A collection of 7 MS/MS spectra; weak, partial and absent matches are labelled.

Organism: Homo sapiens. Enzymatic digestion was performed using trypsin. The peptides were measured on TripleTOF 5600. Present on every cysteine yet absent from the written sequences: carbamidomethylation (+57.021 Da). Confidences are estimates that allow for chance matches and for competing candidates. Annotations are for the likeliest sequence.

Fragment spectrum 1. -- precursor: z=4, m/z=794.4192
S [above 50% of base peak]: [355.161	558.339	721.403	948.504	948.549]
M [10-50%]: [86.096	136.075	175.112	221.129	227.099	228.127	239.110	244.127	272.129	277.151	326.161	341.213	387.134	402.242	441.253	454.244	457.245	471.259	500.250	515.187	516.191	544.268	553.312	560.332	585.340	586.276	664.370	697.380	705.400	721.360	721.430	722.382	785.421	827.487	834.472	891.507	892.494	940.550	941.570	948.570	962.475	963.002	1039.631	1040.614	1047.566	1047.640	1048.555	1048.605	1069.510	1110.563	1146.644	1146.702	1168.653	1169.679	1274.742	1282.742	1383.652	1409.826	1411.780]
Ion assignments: 664.37 is y12++; 834.47 is y15++ +LNL; 891.51 is y16++ +N; 948.50 is y17++ +N; 558.34 is b5; 585.34 is y5-H2O; 86.10 is L/I immonium; 136.08 is Y immonium
Peptide matches:
1. FKPGKWMIQYNNLNLKTPVPSDIDISR	60%

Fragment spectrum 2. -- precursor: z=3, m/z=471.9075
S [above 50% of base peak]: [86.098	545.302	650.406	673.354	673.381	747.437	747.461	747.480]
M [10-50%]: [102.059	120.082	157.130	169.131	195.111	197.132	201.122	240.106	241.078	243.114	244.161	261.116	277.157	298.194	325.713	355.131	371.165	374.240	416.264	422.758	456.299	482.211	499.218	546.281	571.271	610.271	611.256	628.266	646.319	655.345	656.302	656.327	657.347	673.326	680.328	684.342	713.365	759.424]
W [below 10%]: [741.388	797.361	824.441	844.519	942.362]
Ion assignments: 416.26 is y3 +QLR; 545.30 is y4 +E; 673.35 is y5 +Q; 371.17 is b3 +QQN; 499.22 is b4 +Q; 628.27 is b5 +E; 655.35 is y5-H2O; 656.33 is y5-NH3; 86.10 is L/I immonium
Peptide matches:
1. QQNQELQEQLR	99%
From protein: Nuclear mitotic apparatus protein 1 (NUMA1, Q14980); Taxon: Homo sapiens

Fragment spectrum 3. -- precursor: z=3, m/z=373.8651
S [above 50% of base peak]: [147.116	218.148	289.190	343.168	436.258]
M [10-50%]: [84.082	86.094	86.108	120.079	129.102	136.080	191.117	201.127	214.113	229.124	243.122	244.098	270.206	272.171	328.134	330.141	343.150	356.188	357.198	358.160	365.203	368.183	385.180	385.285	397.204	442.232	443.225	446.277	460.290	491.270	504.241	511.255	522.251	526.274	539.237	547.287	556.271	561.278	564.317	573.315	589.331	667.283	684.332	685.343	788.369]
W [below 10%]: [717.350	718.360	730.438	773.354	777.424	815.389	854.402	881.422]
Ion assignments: 147.12 is y1 +K; 218.15 is y2 +A; 289.19 is y3 +A; 436.26 is y4 +F; 564.32 is y5 +Q; 777.42 is y7 +VN; 343.17 is b3 +VNE; 442.23 is b4 +V; 556.27 is b5 +N; 684.33 is b6 +Q; 129.10 is y1-H2O; 201.13 is y2-NH3; 547.29 is y5-NH3; 539.24 is b5-NH3; 368.18 is precursor-NH3+++; 84.08 is K-NH3 immonium; 120.08 is F immonium
Peptide matches:
1. VNEVNQFAAK	99%
From protein: Spectrin alpha chain, non-erythrocytic 1 (SPTAN1, Q13813); Taxon: Homo sapiens

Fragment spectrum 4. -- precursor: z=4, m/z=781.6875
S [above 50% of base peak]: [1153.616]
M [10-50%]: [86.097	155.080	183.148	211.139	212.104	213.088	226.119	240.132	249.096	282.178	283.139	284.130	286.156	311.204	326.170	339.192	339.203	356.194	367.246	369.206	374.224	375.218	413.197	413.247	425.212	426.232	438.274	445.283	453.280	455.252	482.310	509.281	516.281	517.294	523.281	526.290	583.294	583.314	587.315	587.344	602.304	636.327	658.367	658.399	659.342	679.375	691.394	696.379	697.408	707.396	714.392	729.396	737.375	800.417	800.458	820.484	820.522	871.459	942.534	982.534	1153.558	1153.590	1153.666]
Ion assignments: 516.28 is y6; 587.32 is y7 +A; 729.40 is y9 +AA; 800.42 is y10 +A; 871.46 is y11 +A; 1153.59 is y14 +PNA; 714.39 is b7; 213.09 is b2-H2O; 413.20 is b4-H2O; 583.29 is b6-H2O; 696.38 is b7-H2O; 282.18 is PLA internal; 369.21 is ALSP internal; 523.28 is PGALSP internal; 86.10 is L/I immonium
Peptide matches:
1. ETSLLGLPVAAVPGALSPLAIPNAAAAAAAAAAGR	60%

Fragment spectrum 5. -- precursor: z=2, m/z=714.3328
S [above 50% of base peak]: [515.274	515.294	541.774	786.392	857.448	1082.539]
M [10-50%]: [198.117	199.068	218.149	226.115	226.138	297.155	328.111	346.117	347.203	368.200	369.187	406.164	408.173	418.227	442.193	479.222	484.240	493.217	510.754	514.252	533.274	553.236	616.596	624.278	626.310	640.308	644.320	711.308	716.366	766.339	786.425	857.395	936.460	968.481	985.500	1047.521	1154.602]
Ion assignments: 218.15 is y2 +AK; 418.23 is y4 +AE; 515.27 is y5 +P; 644.32 is y6 +E; 786.39 is y8 +AA; 985.50 is y10 +QA; 1082.54 is y11 +P; 541.77 is y11++; 346.12 is b3 +ESE; 626.31 is y6-H2O; 484.24 is y10-H2O++; 199.07 is b2-H2O; 328.11 is b3-H2O; 766.34 is b8-H2O; 226.12 is PQ internal; 297.16 is PQA internal; 442.19 is SEPQ internal
Peptide matches:
1. ESEPQAAAEPAEAK	99%
From protein: Brain acid soluble protein 1 (BASP1, P80723); Taxon: Homo sapiens

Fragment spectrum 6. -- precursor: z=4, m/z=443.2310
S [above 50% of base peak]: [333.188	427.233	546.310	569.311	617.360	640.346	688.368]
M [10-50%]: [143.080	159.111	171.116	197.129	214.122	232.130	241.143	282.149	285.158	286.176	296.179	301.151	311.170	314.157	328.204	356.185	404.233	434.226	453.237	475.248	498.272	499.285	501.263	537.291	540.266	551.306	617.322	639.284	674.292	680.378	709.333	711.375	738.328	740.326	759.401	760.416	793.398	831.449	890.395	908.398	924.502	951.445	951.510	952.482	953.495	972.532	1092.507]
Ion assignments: 143.08 is b2 +AA; 214.12 is b3 +A; 285.16 is b4 +A; 427.23 is b6 +AA; 498.27 is b7 +A; 569.31 is b8 +A; 551.31 is b8-H2O
Peptide matches:
1. AAAAAAAAEQQSSNGPVKK	90%
From protein: Beta-sarcoglycan (SGCB, Q16585); Taxon: Homo sapiens

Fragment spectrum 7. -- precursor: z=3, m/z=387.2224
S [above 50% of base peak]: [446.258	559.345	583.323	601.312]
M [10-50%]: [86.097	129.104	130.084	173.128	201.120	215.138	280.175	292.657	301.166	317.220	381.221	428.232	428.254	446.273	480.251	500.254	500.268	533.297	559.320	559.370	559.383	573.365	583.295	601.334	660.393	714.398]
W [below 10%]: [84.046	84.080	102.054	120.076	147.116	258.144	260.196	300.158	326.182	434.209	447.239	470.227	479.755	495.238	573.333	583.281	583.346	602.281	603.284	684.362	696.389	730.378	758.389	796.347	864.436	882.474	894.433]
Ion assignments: 260.20 is y2 +IK; 317.22 is y3 +G; 446.26 is y4 +E; 559.35 is y5 +L; 280.18 is y5++; 660.39 is y6 +T; 258.14 is b2 +KE; 500.27 is b4 +EL; 601.31 is b5 +T; 301.17 is b5++; 714.40 is b6 +L; 130.08 is y1-NH3; 428.25 is y4-H2O; 696.39 is b6-H2O; 381.22 is precursor-H2O+++; 215.14 is LT internal; 84.08 is K-NH3 immonium; 86.10 is L/I immonium; 102.05 is E immonium
Peptide matches:
1. KEELTLEGIK	99%
From protein: Eukaryotic initiation factor 4A-II (EIF4A2, Q14240); Taxon: Homo sapiens